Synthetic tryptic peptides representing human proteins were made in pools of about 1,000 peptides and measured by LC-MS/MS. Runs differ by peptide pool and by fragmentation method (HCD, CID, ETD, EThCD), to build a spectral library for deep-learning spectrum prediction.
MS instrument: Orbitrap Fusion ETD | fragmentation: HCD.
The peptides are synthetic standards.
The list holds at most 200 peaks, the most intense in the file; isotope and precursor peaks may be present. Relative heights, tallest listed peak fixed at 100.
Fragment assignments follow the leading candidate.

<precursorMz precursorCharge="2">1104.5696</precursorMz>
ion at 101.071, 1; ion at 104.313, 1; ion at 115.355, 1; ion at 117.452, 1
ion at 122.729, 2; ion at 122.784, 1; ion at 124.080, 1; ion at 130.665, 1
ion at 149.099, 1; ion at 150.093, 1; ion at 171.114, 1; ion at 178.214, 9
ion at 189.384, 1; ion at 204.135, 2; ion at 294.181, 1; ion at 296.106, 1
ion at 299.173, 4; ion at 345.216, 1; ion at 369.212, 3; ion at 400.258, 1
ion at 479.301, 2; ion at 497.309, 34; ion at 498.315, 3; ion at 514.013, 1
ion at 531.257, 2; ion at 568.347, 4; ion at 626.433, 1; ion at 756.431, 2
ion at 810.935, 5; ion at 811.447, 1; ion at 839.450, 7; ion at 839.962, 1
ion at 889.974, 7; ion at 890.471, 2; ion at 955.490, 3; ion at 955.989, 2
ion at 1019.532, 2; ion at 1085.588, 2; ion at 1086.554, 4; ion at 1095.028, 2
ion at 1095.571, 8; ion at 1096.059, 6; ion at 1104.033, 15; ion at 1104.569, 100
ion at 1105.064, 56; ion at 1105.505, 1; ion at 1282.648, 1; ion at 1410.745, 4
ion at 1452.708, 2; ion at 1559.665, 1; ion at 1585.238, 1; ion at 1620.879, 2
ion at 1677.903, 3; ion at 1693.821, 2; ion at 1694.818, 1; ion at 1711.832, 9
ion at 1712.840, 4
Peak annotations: 101.071 [immonium Q], 171.114 [b2], 204.135 [y2], 294.181 [internal PPV], 299.173 [b3], 369.212 [internal TGPI], 400.258 [y4], 497.309 [y5], 498.315 [y5 M+1], 531.257 [b5], 568.347 [y6], 756.431 [y8], 810.935 [y16^2+], 811.447 [y16^2+ M+1], 839.450 [y17^2+], 839.962 [y17^2+ M+1], 889.974 [y18^2+], 890.471 [y18^2+ M+1], 955.490 [y19^2+], 955.989 [y19^2+ M+1], 1019.532 [y20^2+], 1085.588 [y11], 1095.571 [p-H2O^2+], 1096.059 [p-NH3^2+], 1104.569 [p^2+], 1105.064 [p^2+ M+1], 1410.745 [y14], 1452.708 [b14], 1620.879 [y16], 1677.903 [y17], 1693.821 [b17-H2O], 1694.818 [b17-H2O M+1], 1711.832 [b17], 1712.840 [b17 M+1]
Suggested sequence: GLQMTGPISTHSLESTAPPVGK - secure
PTMs: none | Chemical formula: C95H158N26O32S | Mass error: -0.4 ppm | Share of listed intensity explained: 85% | Cleavages seen: 12 of 21 | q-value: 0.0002 | Neutral mass: 2207.125 Da